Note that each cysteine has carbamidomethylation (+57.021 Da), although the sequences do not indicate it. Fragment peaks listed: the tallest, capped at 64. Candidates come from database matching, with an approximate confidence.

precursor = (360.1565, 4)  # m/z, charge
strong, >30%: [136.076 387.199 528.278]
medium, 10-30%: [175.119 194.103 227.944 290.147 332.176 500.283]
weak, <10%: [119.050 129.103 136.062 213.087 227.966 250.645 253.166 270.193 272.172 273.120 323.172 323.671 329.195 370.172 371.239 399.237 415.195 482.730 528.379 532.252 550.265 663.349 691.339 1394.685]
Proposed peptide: no confident match
Measured neutral mass: 1436.597 Da

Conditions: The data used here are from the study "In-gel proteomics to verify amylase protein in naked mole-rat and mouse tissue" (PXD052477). Species listed for the study: Mus musculus and Heterocephalus glaber. The sample: extract: in-gel tryptic digest. Digestion protease: trypsin. The spectra come from Orbitrap Exploris 480, and fragmentation was by HCD.